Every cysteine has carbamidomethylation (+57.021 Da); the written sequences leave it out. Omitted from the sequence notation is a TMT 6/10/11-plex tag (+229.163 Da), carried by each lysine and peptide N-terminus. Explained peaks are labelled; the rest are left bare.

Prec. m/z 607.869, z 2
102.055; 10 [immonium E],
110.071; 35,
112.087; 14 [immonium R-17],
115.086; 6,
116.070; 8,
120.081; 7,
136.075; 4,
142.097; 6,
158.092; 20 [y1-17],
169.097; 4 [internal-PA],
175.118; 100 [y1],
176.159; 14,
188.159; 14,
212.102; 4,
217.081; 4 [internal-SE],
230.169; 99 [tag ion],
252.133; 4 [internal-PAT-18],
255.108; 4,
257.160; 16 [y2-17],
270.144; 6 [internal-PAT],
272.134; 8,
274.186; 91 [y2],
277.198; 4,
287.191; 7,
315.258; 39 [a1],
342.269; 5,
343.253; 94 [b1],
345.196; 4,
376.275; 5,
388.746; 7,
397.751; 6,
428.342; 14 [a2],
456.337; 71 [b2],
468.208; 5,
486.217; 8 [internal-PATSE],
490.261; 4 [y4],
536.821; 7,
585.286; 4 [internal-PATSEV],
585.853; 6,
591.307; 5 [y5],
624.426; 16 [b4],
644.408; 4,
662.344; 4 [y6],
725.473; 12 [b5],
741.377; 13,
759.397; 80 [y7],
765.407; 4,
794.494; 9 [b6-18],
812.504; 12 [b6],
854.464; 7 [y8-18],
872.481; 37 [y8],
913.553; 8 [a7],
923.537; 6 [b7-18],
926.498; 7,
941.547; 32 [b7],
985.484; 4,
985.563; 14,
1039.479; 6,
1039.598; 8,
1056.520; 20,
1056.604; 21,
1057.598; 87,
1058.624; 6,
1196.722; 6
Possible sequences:
  LLPATSEVR, probability 99%
Calculated mass: 1213.7233 Da
Intensity explained: 69%
Organism: Nematostella vectensis
Measured neutral mass: 1213.723 Da
Order taken from the database: none

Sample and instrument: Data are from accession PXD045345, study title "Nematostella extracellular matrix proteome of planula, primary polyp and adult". This one is from Nematostella vectensis. Enzymatic digestion was performed using trypsin. Spectra from Q Exactive.